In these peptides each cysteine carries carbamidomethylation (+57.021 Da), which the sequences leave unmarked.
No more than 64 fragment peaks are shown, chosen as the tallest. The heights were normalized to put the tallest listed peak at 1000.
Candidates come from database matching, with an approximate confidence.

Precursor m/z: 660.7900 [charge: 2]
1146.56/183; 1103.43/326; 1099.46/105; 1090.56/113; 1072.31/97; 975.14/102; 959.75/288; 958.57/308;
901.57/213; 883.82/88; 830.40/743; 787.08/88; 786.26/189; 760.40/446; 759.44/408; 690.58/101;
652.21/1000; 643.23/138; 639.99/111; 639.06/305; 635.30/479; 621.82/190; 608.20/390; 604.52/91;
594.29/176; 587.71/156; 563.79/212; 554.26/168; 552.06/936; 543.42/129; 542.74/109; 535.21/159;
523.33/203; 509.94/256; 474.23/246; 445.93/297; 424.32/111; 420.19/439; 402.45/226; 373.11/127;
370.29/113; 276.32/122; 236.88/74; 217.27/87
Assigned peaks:
276.32	b(3)
420.19	y(4) or b(5)
523.33	y(11) 2+
535.21	y(5)
552.06	y(12) 2+
652.21	parent-H2O 2+
759.44	y(7)
786.26	b(9)
787.08	b(9) isotope
830.40	y(8)
901.57	y(9) or b(10)
958.57	y(10)
1146.56	b(13)
Best candidate: FAGSGAASHDMGGR
Reliability: firm, 99%
Modifications: none | Share of listed intensity explained: 46% | Bonds covered: 7 of 13 | Neutral mass: 1319.565 Da | Stretches of unproven order: F1-A2, G5-A6, S8-H9, D10-G13

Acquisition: The sample was obtained from Eubacterium limosum. Experimental condition: strain: ATCC 8486; genome: CP019962.1; material: cells; treatment: gamma-butyrobetaine as growth substrate; dose: 50 mM; medium: defined anaerobic low salt medium. The protease used was trypsin. Recorded on Orbitrap Fusion. MS2 resolution: low (0.5 m/z tolerance).